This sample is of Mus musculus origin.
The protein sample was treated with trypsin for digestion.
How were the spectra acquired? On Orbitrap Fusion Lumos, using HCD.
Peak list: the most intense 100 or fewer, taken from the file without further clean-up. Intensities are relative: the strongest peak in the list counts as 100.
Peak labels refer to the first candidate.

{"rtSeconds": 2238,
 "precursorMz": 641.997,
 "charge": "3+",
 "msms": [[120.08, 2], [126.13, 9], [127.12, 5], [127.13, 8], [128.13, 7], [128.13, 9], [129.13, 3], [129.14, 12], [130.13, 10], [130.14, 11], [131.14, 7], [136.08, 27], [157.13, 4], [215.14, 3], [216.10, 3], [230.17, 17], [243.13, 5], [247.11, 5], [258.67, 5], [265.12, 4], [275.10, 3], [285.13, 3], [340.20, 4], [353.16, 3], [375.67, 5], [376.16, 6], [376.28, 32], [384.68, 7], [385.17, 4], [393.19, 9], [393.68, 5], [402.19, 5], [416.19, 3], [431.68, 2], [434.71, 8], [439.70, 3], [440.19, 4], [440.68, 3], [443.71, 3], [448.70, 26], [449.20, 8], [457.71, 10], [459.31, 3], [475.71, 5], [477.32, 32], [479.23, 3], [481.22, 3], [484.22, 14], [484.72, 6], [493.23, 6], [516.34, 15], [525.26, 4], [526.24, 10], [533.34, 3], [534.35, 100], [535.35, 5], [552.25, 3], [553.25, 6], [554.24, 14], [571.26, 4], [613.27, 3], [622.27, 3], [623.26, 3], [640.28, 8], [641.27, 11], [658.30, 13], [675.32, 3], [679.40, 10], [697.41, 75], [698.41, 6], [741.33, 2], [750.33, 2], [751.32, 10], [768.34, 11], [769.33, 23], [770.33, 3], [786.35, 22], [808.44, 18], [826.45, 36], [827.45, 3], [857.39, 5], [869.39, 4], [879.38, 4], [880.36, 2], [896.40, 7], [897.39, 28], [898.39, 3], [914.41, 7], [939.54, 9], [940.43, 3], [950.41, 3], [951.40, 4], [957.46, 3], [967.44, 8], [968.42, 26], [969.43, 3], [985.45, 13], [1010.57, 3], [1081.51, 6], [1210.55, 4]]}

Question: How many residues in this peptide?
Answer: 15 amino acid residues.

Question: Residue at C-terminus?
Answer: Lysine, i.e. K.

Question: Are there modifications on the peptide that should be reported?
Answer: The answer is yes: a TMT 6/10/11-plex tag on K15.

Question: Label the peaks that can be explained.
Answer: [(376.28, "y1 +K(tmt)"), (477.32, "y2 +T"), (534.35, "y3 +G"), (697.41, "y4 +Y"), (826.45, "y5 +E"), (939.54, "y6 +L"), (1010.57, "y7 +A"), (571.26, "b5"), (658.30, "b6 +S"), (786.35, "b7 +Q"), (393.68, "b7++"), (914.41, "b8 +Q"), (457.71, "b8++"), (985.45, "b9 +A"), (493.23, "b9++"), (459.31, "y2-H2O"), (516.34, "y3-H2O"), (258.67, "y3-H2O++"), (679.40, "y4-H2O"), (340.20, "y4-H2O++"), (808.44, "y5-H2O"), (416.19, "b4-H2O"), (553.25, "b5-H2O"), (554.24, "b5-NH3"), (640.28, "b6-H2O"), (768.34, "b7-H2O"), (769.33, "b7-NH3"), (384.68, "b7-H2O++"), (385.17, "b7-NH3++"), (896.40, "b8-H2O"), (897.39, "b8-NH3"), (448.70, "b8-H2O++"), (449.20, "b8-NH3++"), (967.44, "b9-H2O"), (968.42, "b9-NH3"), (484.22, "b9-H2O++"), (484.72, "b9-NH3++"), (1081.51, "b10-NH3"), (1210.55, "b11-NH3"), (957.46, "a9"), (215.14, "int(LE-CO)"), (216.10, "int(SQ)"), (243.13, "int(LE)"), (285.13, "int(FH)"), (353.16, "int(HSQ)"), (481.22, "int(HSQQ)"), (120.08, "imm. F"), (136.08, "imm. Y"), (230.17, "cleaved tag"), (126.13, "tag reporter"), (127.12, "tag reporter"), (127.13, "tag reporter"), (128.13, "tag reporter"), (128.13, "tag reporter"), (129.13, "tag reporter"), (129.14, "tag reporter"), (130.13, "tag reporter"), (130.14, "tag reporter"), (131.14, "tag reporter"), (535.35, "y3 isotope"), (698.41, "y4 isotope"), (770.33, "b7-NH3 isotope"), (827.45, "y5 isotope"), (898.39, "b8-NH3 isotope"), (969.43, "b9-NH3 isotope")]

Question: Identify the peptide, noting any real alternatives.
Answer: QGTFHSQQALEYGTK(tmt)
Match confidence: confident, 99%

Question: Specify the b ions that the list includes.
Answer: b5, b6, b7, b8 and b9.

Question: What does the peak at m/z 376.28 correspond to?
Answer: What appears at m/z 376.28 is y1, namely the last residue (K), charge 1+.

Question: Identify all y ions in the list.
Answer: y1, y2, y3, y4, y5, y6 and y7.

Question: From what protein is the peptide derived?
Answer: Succinate--CoA ligase [ADP/GDP-forming] subunit alpha, mitochondrial (Suclg1, Q9WUM5), residues 67 to 81.